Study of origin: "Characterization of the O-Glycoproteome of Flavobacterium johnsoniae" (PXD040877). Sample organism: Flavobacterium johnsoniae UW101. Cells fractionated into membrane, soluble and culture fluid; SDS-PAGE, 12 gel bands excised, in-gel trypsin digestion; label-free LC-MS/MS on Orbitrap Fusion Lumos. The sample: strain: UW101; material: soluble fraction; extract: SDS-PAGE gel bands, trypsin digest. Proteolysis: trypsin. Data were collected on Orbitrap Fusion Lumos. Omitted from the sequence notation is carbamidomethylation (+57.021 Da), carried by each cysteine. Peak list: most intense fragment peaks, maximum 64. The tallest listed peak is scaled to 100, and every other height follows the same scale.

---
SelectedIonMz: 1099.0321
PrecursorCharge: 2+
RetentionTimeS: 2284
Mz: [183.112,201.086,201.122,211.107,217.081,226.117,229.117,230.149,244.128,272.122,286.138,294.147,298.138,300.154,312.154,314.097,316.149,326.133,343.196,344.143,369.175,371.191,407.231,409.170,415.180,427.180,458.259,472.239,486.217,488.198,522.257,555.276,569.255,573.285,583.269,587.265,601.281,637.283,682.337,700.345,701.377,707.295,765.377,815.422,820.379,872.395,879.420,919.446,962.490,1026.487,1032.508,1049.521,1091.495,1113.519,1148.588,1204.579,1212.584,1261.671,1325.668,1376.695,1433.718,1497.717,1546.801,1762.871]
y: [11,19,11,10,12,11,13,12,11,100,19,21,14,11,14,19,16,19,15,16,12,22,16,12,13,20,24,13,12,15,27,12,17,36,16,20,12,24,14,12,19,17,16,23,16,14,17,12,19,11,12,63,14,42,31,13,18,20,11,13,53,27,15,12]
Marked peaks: 294.147 [y2] | 407.231 [y3] | 522.257 [y4] | 637.283 [y5] | 765.377 [y6] | 879.420 [y7] | 1026.487 [y8] | 1113.519 [y9] | 1212.584 [y10] | 1325.668 [y11] | 1497.717 [y13] | 272.122 [b3] | 371.191 [b4] | 486.217 [b5] | 587.265 [b6] | 700.345 [b7] | 872.395 [b9] | 230.149 [y2-CH4SO] | 458.259 [y4-CH4SO] | 573.285 [y5-CH4SO] | 701.377 [y6-CH4SO] | 815.422 [y7-CH4SO] | 962.490 [y8-CH4SO] | 1049.521 [y9-CH4SO] | 1148.588 [y10-CH4SO] | 1261.671 [y11-CH4SO] | 1376.695 [y12-CH4SO] | 1433.718 [y13-CH4SO] | 1546.801 [y14-CH4SO] | 1762.871 [y16-CH4SO] | 569.255 [b6-H2O] | 682.337 [b7-H2O] | 244.128 [a3] | 343.196 [a4] | 286.138 [internal LGD] | 298.138 [internal VDT-H2O] | 300.154 [internal AEV] | 316.149 [internal VDT] | 326.133 [internal EVD-H2O] | 344.143 [internal EVD] | 415.180 [internal AEVD] | 472.239 [internal KN(+0.98)DL]
Possible identities: {"AAEVDTLGDLVSFNKN(+0.98)DLM(+15.99)K": "98%"}
Mods: deamidation on N16 and oxidation on M19
Chemical formula: C94H153N23O35S
Calculated monoisotopic mass: 2196.0620 Da
Mass error: -5.6 ppm
Backbone bonds with an ion: 15 of 19
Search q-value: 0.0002
From protein: DNA-directed RNA polymerase subunit alpha (rpoA, A5FN15)
Protein positions: 276-295
Protein's organism: Flavobacterium johnsoniae
Order not shown by the fragments: A1-E3, G8-D9, M19-K20